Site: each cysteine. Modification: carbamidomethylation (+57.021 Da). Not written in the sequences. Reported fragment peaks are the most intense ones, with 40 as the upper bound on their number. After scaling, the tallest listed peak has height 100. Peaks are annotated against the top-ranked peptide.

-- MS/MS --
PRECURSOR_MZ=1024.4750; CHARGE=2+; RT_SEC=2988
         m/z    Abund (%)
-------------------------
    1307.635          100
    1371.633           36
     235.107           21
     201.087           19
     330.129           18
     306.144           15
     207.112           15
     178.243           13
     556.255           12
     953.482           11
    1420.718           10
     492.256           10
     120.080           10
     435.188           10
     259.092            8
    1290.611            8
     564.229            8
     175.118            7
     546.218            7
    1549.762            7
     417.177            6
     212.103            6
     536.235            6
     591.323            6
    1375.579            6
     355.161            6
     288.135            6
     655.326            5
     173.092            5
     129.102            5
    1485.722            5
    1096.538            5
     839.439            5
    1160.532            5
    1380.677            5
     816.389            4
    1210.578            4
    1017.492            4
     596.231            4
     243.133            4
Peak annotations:
1307.635 y(11)-CH4SO
1371.633 y(11)
235.107 b(2)
330.129 internal AEE
306.144 b(3)
207.112 a(2)
556.255 y(4)
953.482 y(8)-CH4SO
1420.718 y(12)-CH4SO
492.256 y(4)-CH4SO
120.080 imm(F)
435.188 b(4)
564.229 b(5)
175.118 y(1)
546.218 b(5)-H2O
1549.762 y(13)-CH4SO
417.177 b(4)-H2O
536.235 a(5)
591.323 y(5)-CH4SO
355.161 internal PNE[Methyl]
288.135 b(3)-H2O
655.326 y(5)
1096.538 y(9)-CH4SO
839.439 y(7)-CH4SO
1160.532 y(9)
1210.578 y(10)-CH4SO
1017.492 y(8)
Leading candidate: SFAEELPNE[Methyl]NTFVSFM[Oxidation]R, probability 90%
PTMs: methylation on E9 and oxidation on M16
Elemental formula: C91H134N22O30S
Mass error: -0.1 ppm
Backbone bonds with an ion: 10 of 16
Observed mass: 2046.935 Da
Residues the ladder does not order: S1-F2, P7-N8, N10-F12, S14-M16

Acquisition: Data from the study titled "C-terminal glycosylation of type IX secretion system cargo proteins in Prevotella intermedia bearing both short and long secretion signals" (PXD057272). The sample was sourced from Prevotella intermedia ATCC 25611 = DSM 20706. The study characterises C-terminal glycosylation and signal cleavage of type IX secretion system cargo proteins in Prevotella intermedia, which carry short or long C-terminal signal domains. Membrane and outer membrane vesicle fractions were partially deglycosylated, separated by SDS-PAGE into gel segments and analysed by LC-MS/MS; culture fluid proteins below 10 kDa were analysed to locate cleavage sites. Recorded for this sample: strain: ATCC 25611; medium: brain-heart infusion and tryptic soy broth with hemin, vitamin K and cysteine; time: 24 h growth. Proteins were cut into peptides with trypsin. MS used: Orbitrap Fusion Lumos.